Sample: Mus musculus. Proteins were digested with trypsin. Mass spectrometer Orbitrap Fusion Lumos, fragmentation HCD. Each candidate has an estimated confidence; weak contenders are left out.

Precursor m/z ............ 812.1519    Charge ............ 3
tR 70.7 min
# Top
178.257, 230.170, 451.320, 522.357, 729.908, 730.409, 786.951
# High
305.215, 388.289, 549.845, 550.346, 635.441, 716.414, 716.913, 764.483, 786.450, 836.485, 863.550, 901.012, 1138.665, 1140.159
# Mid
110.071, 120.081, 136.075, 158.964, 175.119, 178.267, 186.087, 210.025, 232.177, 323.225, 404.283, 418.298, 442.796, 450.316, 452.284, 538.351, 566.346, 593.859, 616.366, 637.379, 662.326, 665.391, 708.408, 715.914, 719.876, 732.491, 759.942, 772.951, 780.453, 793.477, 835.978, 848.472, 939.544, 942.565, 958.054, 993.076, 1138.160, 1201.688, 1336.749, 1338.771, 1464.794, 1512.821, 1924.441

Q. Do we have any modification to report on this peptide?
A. Yes, it carries a TMTpro tag on the N-terminus, a TMTpro tag on K2 and a TMTpro tag on K14.

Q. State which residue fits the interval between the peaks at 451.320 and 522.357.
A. The gap equals 71.037 and corresponds to alanine (A), which has a residue mass of 71.037.

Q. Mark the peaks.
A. immonium F 120.081 | tag ion 305.215 | b2++ 442.796 | y1 451.320 | b1 452.284 | y2 522.357 | b4++ 549.845 | b4++ isotope 550.346 | y9-H2O++ 616.366 | y3 635.441 | b7++ 665.391 | b8++ 729.908 | b8++ isotope 730.409 | y4 764.483 | b9++ 786.450 | b9++ isotope 786.951 | b10++ 835.978 | y5 863.550

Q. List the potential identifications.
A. (+304.21)-FK(+304.21)VDSSGEIVELAK(+304.21)
Chance of being right: 0.99
Other candidates: n/a

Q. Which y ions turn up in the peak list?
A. y1, y2, y3, y4 and y5.